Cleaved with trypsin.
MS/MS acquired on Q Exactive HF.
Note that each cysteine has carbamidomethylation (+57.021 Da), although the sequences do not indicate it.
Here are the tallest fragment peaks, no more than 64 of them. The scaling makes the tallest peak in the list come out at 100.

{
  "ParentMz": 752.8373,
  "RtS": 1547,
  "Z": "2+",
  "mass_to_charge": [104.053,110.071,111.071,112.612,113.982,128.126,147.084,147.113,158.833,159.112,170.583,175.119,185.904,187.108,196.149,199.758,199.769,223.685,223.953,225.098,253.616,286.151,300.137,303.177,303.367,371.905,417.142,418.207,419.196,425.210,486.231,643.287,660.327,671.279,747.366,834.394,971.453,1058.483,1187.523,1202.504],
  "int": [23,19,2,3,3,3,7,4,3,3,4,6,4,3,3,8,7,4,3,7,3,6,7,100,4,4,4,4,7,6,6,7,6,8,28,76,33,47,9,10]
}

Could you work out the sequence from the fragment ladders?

Converting the precursor at m/z 752.8373 (2+) to neutral mass gives 1503.660 Da.

y series | from C-terminus | start H2O + H+ (19.018):
y1 175.119: +156.101 = R
y2 303.177: +128.058 = Q
y3 418.207: +115.030 = D
y5 660.327: +242.120 = a gap that fits E + L/I, or K + N, or N + Q (order open)
y6 747.366: +87.039 = S
y7 834.394: +87.028 = S
y8 971.453: +137.059 = H
y9 1058.483: +87.030 = S
y10 1187.523: +129.040 = E
The last y ion falls 317.14 short of MH+, which corresponds to a gap, not read here

Beginning at a proton (1.007), read the b ions from the N-terminus:
b2 187.108: +186.101 = a gap that fits S + V (order open)
b? 671.279: +484.171 = a gap, not read here
b? 1202.504: +531.225 = a gap, not read here
From the final b ion to the whole peptide (MH+ minus water): 284.15 = a gap that fits Q + R (order open)

The complement of y 1187.523 lies 131.04 from b 187.108: M

Putting the steps together: [gap 186.101]MESHSS[gap 242.120]DQR. This is not a full sequence.

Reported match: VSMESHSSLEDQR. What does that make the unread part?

186.101 = VS (calculated 186.100)
242.120 = LE (calculated 242.127)
The peptide's calculated mass is 1503.662 Da.

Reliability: firm, 99%
Assignments: 175.119 (y1+), 303.177 (y2+), 418.207 (y3+), 660.327 (y5+), 747.366 (y6+), 834.394 (y7+), 971.453 (y8+), 486.231 (y8++), 1058.483 (y9+), 1187.523 (y10+), 187.108 (b2+), 671.279 (b6+), 1202.504 (b11+), 286.151 (y2-NH3+), 300.137 (b3-H2O+), 159.112 (a2+), 643.287 (a6+), 225.098 (internal-SH), 104.053 (imm(M)), 110.071 (imm(H))